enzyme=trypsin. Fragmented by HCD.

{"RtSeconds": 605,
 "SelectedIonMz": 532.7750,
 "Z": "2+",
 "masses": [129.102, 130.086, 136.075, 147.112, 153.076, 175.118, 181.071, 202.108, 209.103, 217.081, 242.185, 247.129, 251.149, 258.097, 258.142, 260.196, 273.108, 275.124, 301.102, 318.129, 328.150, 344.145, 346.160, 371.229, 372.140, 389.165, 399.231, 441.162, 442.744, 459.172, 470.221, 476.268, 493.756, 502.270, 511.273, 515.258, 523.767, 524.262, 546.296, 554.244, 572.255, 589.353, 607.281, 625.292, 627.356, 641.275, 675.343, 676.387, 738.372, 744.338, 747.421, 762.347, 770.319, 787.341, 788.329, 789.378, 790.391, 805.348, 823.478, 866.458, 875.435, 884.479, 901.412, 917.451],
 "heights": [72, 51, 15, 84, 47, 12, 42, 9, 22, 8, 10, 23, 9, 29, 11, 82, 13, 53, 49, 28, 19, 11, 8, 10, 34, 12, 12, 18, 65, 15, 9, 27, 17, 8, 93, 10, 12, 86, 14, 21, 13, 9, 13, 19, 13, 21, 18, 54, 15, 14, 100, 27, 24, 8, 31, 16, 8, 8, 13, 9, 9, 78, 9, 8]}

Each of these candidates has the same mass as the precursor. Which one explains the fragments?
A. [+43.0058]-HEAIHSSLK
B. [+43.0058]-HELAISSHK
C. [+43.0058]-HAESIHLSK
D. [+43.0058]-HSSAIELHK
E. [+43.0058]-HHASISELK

E = [+43.0058]-HHASISELK. b and y ions that find a matching peak: 6 for A, 4 for B, 4 for C, 5 for D and 12 for E.

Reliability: 0.99
Fragment ions: 129.10 -> y1-H2O; 130.09 -> y1-NH3; 147.11 -> y1; 153.08 -> a1; 181.07 -> b1; 209.10 -> internal HA; 217.08 -> internal SE; 242.19 -> y2-H2O; 260.20 -> y2; 318.13 -> b2; 371.23 -> y3-H2O; 389.17 -> b3; 442.74 -> y8^2; 476.27 -> y4; 523.77 -> parent-H2O^2; 524.26 -> parent-NH3^2; 589.35 -> y5; 676.39 -> y6; 747.42 -> y7; 787.34 -> b7-H2O; 805.35 -> b7; 884.48 -> y8